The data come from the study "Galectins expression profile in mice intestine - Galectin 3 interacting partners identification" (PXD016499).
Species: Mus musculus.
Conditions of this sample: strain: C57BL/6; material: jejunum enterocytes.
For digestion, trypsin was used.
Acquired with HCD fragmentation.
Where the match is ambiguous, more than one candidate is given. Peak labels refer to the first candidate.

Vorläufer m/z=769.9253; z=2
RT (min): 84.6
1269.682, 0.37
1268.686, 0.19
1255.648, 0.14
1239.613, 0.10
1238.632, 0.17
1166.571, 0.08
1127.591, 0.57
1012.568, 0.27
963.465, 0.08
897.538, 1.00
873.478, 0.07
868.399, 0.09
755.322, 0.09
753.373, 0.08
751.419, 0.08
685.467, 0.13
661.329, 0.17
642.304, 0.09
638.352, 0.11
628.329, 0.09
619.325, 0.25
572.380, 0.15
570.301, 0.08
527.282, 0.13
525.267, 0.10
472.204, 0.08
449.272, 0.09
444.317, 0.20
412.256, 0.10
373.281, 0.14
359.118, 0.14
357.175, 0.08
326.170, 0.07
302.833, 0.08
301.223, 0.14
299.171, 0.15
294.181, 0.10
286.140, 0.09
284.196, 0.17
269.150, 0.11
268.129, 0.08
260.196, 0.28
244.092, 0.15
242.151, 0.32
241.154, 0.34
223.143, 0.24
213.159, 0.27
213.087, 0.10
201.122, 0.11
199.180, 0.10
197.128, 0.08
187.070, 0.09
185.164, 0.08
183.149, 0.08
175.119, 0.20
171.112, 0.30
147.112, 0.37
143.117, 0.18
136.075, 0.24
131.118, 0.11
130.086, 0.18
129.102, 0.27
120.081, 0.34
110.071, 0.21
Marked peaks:
| m/z | ion |
|---|---|
| 147.112 | y1 +K |
| 260.196 | y2 +L |
| 373.281 | y3 +L |
| 444.317 | y4 +A |
| 572.380 | y5 +Q |
| 897.538 | y8 +PDL |
| 449.272 | y8^2 |
| 1012.568 | y9 +D |
| 1127.591 | y10 +D |
| 1255.648 | y11 +Q |
| 628.329 | y11^2 |
| 171.112 | b2 +LG |
| 284.196 | b3 +L |
| 412.256 | b4 +Q |
| 527.282 | b5 +D |
| 642.304 | b6 +D |
| 1166.571 | b11 |
| 129.102 | y1-H2O |
| 130.086 | y1-NH3 |
| 1238.632 | y11-NH3 |
| 619.325 | y11-H2O^2 |
| 143.117 | a2 |
| 213.087 | int(DP) |
| 242.151 | int(LQ) |
| 244.092 | int(QD) |
| 299.171 | int(GLQ) |
| 326.170 | int(PDL) |
| 357.175 | int(LQD) |
| 359.118 | int(QDD) |
| 472.204 | int(LQDD) |
| 525.267 | int(PDLQA) |
| 638.352 | int(PDLQAL) |
Peptide matches:
1. LGLQDDPDLQALLK [near certain]
Error: +0.6 ppm
Bond coverage: 10 of 13
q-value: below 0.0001
Protein match: Phosphoinositide phospholipase C (Plcd1, G5DDB7)
Organism: Mus musculus
Observed mass: 1537.836 Da
Stretches of unproven order: L1-G2, P7-L9